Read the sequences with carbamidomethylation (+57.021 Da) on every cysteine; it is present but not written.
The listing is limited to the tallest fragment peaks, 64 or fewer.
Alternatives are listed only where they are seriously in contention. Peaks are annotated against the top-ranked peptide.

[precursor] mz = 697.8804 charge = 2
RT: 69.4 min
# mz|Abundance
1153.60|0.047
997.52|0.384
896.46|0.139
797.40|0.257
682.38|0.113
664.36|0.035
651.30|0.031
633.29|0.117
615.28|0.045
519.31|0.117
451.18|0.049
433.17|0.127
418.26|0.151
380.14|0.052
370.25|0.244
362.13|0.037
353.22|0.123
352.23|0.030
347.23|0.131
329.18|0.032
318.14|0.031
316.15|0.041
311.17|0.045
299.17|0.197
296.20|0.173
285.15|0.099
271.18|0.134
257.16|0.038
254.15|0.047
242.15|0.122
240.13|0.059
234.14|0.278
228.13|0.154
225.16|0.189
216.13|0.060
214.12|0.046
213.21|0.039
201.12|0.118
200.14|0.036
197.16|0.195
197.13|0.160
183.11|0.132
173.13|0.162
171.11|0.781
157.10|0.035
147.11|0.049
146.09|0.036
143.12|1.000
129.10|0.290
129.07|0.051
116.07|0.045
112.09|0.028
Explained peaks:
129.07 → int AG
129.10 → y1-H2O
143.12 → a2
147.11 → y1
157.10 → int GV
171.11 → b2
173.13 → int VT-CO
183.11 → int VT-H2O
201.12 → int VT
216.13 → y2-H2O
228.13 → int AGV
234.14 → y2
242.15 → b3
271.18 → a4
299.17 → b4
316.15 → int TVD
329.18 → int AGVT
347.23 → y3
362.13 → int DYT-H2O
380.14 → int DYT
418.26 → y4
451.18 → int DYTA
519.31 → y5
664.36 → y6-H2O
682.38 → y6
797.40 → y7
896.46 → y8
997.52 → y9
1153.60 → y11
Putative peptide: GLAGVTVDYTAISK [0.99]
Chemical formula: C62H103N15O21 | Monoisotopic mass: 1393.7453 Da | Precursor error: +0.7 ppm | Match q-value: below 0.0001 | Neutral mass: 1393.746 Da

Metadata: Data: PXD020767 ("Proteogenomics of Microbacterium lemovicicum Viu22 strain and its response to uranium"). Sampled organism(s): Microbacterium sp. LEw-1055. Conditions of this sample: strain: Viu22. The protein sample was treated with trypsin for digestion. These spectra were measured on Q Exactive HF.